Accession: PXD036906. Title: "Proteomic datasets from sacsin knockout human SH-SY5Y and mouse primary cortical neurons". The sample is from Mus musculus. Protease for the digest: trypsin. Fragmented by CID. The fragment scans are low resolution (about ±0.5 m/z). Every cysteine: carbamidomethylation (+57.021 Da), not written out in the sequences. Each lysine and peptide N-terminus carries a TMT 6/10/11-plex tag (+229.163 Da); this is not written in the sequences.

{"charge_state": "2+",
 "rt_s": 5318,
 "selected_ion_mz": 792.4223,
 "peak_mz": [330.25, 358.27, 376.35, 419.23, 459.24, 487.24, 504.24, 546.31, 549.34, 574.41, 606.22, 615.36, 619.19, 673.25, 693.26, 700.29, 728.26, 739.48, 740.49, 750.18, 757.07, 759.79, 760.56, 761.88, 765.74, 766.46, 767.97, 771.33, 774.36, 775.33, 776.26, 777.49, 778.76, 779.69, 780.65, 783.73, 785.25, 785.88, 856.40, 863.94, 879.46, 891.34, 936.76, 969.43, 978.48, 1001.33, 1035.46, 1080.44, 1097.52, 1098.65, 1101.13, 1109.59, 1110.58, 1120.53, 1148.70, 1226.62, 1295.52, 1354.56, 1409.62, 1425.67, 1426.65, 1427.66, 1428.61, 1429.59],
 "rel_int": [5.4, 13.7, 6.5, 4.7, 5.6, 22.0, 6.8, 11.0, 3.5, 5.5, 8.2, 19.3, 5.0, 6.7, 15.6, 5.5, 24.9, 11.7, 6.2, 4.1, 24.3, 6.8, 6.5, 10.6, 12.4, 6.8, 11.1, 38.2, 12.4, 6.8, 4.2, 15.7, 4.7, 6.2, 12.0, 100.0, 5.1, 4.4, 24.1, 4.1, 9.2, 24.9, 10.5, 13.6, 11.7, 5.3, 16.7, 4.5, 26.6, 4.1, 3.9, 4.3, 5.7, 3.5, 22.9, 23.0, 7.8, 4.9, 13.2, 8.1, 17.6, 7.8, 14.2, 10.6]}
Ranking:
1) QEQLYSGLFNR	almost certain, 99%
PTMs: only the fixed ones
Molecular formula: C68[13C]4H111N18[15N]O21
Calculated monoisotopic mass: 1582.8306 Da
Matched intensity: 54%
Bonds covered: 10 of 10
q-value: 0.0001
Protein's organism: Mus musculus
Measured neutral mass: 1582.830 Da
Residues whose order the peaks leave open: none
Peak annotations:
m/z 330.25: a1
m/z 358.27: b1
m/z 419.23: y3-NH3
m/z 459.24: a2
m/z 487.24: b2
m/z 549.34: y4
m/z 606.22: y5
m/z 615.36: b3
m/z 693.26: y6
m/z 700.29: a4
m/z 728.26: b4
m/z 783.73: parent-H2O++
m/z 856.40: y7
m/z 891.34: b5
m/z 969.43: y8
m/z 978.48: b6
m/z 1035.46: b7
m/z 1080.44: y9-NH3
m/z 1097.52: y9
m/z 1098.65: y9 isotope
m/z 1120.53: a8
m/z 1148.70: b8
m/z 1226.62: y10
m/z 1295.52: b9
m/z 1409.62: b10